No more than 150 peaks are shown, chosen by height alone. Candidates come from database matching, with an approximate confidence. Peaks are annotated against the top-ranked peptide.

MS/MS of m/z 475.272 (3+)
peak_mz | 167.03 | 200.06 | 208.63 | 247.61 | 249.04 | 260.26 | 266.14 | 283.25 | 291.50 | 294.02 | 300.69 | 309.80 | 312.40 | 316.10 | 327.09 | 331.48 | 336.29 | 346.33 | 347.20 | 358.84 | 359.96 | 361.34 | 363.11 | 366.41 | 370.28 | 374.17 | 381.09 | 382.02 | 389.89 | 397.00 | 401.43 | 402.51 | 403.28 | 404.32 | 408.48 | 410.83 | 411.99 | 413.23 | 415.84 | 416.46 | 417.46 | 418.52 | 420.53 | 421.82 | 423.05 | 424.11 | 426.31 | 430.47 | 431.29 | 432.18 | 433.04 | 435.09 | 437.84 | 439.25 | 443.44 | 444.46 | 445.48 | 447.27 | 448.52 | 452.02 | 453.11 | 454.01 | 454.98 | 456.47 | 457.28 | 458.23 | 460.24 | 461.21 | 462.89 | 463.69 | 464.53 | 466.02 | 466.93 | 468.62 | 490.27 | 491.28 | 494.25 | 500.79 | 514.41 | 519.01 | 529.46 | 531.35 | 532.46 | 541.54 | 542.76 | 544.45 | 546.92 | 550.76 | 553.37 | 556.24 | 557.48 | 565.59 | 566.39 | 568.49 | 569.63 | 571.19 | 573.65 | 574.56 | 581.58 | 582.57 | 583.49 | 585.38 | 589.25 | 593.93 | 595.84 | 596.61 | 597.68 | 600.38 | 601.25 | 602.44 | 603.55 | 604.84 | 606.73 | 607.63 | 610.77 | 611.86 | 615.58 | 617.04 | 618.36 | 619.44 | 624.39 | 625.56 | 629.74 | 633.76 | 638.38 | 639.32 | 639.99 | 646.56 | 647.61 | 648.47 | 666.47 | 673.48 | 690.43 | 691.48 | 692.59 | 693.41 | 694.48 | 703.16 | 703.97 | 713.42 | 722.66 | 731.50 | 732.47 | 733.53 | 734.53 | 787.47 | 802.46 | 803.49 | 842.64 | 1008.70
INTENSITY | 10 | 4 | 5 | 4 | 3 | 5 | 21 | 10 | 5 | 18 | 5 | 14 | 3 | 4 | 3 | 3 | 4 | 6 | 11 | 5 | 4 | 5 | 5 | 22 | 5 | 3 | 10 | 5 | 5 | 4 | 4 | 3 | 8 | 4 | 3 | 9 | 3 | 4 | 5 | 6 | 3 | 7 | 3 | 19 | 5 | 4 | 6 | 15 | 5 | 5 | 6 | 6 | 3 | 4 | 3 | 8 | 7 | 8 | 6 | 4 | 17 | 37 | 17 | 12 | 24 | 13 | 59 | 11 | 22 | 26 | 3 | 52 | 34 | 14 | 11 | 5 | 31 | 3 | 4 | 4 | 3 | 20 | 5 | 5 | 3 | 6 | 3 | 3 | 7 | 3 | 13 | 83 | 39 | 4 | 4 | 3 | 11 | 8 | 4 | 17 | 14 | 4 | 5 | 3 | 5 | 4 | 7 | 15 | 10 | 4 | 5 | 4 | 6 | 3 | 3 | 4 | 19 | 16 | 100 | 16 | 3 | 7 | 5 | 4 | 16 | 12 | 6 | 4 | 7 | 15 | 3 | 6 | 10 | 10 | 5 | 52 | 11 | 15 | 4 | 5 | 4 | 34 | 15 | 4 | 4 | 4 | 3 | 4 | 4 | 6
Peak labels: y2 +LK (260.26), y4 +DR (531.35), y5 +S (618.36), y5^2 (309.80), y6 +L (731.50), y6^2 (366.41), y7^2 +Q (430.47), y8^2 +A (466.02), y10^2 +SI (565.59), y11^2 +V (615.58), b3 +[Carbamidomethyl]-HVS (381.09), b4 +I (494.25), b5^2 +A (283.25), b6 +Q (693.41), b6^2 (347.20), b8^2 +LS (447.27), y5-H2O (600.38), a1 (167.03), a2 or y4^2 (266.14), y4 isotope (532.46), y5 isotope (619.44), b6 isotope (694.48), y6 isotope (732.47)
Leading candidate: [Carbamidomethyl]-HVSIAQLSDRLK - 80%; alternatively H[Carbamidomethyl]VSIAQLSDRLK - 10%
Source protein: Aspartate aminotransferase (aspB, P53001); Position in protein: 215-226; Taxon: Bacillus subtilis

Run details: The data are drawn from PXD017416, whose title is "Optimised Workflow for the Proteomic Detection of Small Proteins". Sampled organism(s): Bacillus subtilis subsp. subtilis str. 168. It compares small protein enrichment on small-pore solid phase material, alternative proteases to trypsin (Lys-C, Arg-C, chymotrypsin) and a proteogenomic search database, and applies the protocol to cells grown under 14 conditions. Sample details: strain: 168 trp+; material: cells; extract: Lys-C digest; method: LTQ Orbitrap Elite, CID. Enzyme: trypsin. Note that fragmentation was by CID. Low-resolution MS/MS; allow 0.5 m/z on fragment masses.